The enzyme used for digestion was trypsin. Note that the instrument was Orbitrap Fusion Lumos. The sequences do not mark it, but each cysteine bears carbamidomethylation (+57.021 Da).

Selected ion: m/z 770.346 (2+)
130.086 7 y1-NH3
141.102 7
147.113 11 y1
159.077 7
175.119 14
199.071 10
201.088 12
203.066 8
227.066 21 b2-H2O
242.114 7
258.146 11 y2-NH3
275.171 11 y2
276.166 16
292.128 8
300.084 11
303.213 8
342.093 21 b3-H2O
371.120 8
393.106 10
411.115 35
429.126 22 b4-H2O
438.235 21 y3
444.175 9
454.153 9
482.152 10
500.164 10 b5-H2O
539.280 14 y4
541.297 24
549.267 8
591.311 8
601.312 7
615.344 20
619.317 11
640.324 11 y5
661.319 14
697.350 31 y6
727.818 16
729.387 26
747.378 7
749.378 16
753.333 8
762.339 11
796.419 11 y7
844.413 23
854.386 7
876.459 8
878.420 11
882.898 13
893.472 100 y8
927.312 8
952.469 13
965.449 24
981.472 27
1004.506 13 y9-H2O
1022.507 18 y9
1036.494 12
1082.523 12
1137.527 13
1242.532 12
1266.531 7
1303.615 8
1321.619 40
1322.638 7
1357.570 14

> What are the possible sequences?
#1 EDDSAEPVGTTYQK (99%)
Further peaks fit a co-eluting peptide: TGGPAYGPSSDPSTASETESEKR (3+), giving 159.077 = b2 | 175.119 = y1 | 303.213 = y2 | 749.378 = y6 | 878.420 = y7 | 965.449 = y8 | 1036.494 = y9 | 1321.619 = y12